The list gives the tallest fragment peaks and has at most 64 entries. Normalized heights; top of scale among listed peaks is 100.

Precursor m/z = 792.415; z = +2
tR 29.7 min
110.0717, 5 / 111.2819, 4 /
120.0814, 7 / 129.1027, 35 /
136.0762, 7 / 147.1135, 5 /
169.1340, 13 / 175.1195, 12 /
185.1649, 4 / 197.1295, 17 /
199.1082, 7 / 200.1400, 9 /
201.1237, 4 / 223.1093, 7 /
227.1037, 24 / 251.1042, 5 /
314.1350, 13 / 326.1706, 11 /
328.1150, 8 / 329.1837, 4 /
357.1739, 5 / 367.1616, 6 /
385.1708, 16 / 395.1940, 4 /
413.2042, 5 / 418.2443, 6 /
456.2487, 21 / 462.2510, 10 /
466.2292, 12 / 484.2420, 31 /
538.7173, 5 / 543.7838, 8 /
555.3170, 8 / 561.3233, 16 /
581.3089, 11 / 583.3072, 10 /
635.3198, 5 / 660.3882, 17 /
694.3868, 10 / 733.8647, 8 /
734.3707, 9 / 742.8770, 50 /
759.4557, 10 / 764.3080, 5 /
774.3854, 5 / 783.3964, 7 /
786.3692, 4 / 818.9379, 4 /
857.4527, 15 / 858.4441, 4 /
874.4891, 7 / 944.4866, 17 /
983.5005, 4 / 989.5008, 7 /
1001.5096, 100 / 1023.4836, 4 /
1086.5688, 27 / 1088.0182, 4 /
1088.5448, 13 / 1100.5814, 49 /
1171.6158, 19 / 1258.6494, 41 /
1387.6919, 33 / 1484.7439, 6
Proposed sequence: VPESAVGSYLYTAAR (90%)
Elemental formula: C71H110N18O23
Theoretical neutral mass: 1582.7991 Da
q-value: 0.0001
Protein match: DUF4007 domain-containing protein (SAMN02745219_01081, A0A1M6E0V2)
Measured neutral mass: 1582.815 Da
Peak labels:
110.0717, 5 [unknown] / 111.2819, 4 [unknown] /
120.0814, 7 [unknown] / 129.1027, 35 [unknown] /
136.0762, 7 [immonium Y] / 147.1135, 5 [unknown] /
169.1340, 13 [a2+] / 175.1195, 12 [y1+] /
185.1649, 4 [unknown] / 197.1295, 17 [b2+] /
199.1082, 7 [internal PE-CO] / 200.1400, 9 [unknown] /
201.1237, 4 [unknown] / 223.1093, 7 [internal SY-CO] /
227.1037, 24 [internal PE] / 251.1042, 5 [internal SY] /
314.1350, 13 [internal PES] / 326.1706, 11 [b3+] /
328.1150, 8 [unknown] / 329.1837, 4 [unknown] /
357.1739, 5 [unknown] / 367.1616, 6 [unknown] /
385.1708, 16 [internal PESA] / 395.1940, 4 [b4-H2O+] /
413.2042, 5 [b4+] / 418.2443, 6 [y4+] /
456.2487, 21 [a5+] / 462.2510, 10 [unknown] /
466.2292, 12 [b5-H2O+] / 484.2420, 31 [b5+] /
538.7173, 5 [unknown] / 543.7838, 8 [unknown] /
555.3170, 8 [a6+] / 561.3233, 16 [unknown] /
581.3089, 11 [y5+] / 583.3072, 10 [b6+] /
635.3198, 5 [unknown] / 660.3882, 17 [unknown] /
694.3868, 10 [y6+] / 733.8647, 8 [y14-H2O++] /
734.3707, 9 [y14-H2O++ 13C] / 742.8770, 50 [y14++] /
759.4557, 10 [unknown] / 764.3080, 5 [unknown] /
774.3854, 5 [unknown] / 783.3964, 7 [unknown] /
786.3692, 4 [unknown] / 818.9379, 4 [unknown] /
857.4527, 15 [y7+] / 858.4441, 4 [unknown] /
874.4891, 7 [unknown] / 944.4866, 17 [y8+] /
983.5005, 4 [y9-H2O+] / 989.5008, 7 [unknown] /
1001.5096, 100 [y9+] / 1023.4836, 4 [unknown] /
1086.5688, 27 [unknown] / 1088.0182, 4 [unknown] /
1088.5448, 13 [unknown] / 1100.5814, 49 [y10+] /
1171.6158, 19 [y11+] / 1258.6494, 41 [y12+] /
1387.6919, 33 [y13+] / 1484.7439, 6 [y14+]

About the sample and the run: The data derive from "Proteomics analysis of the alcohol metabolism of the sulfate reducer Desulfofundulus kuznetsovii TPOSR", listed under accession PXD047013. Biological source: Desulfofundulus sp. TPOSR. Sample conditions: strain: TPOSR (DSM 110707); genome: GCF_011393055.1; material: cells; treatment: lactate (20 mM) as electron donor; time: mid-exponential phase. Enzymatic digestion was performed using trypsin. The instrument was Orbitrap Exploris 480, and the fragmentation method was HCD.